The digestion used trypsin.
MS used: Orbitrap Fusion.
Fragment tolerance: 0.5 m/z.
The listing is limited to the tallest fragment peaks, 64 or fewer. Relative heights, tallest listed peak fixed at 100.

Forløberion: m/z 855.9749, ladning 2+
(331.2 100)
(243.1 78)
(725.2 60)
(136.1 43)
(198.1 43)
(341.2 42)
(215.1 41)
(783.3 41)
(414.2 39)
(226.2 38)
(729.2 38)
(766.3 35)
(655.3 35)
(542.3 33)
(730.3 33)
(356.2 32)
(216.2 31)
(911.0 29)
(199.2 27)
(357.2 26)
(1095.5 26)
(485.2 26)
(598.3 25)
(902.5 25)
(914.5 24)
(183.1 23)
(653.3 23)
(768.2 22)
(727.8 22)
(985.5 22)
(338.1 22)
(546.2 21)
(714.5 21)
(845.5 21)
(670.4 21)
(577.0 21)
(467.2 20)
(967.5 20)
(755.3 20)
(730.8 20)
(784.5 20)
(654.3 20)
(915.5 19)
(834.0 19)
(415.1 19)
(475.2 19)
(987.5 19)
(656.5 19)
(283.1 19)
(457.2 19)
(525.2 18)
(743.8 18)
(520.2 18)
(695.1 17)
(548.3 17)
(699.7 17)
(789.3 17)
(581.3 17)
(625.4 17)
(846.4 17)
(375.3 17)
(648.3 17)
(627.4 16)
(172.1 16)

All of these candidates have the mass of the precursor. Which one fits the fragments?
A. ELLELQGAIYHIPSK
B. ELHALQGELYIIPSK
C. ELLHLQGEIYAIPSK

Best fit: A
Per candidate, the matched b and y ions number 9 for A, 4 for B and 4 for C.

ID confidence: 99%
Matched peaks: 136.1 [imm(Y)] | 215.1 [a2+] | 243.1 [b2+] | 331.2 [y3+] | 338.1 [b3-H2O+] | 356.2 [b3+] | 457.2 [a4+] | 467.2 [b4-H2O+] | 485.2 [b4+] | 581.3 [y5+] | 598.3 [b5+] | 766.3 [b7-NH3+] | 783.3 [b7+ or b14++] | 967.5 [b9+] | 985.5 [y9+] | 1095.5 [y10-H2O+]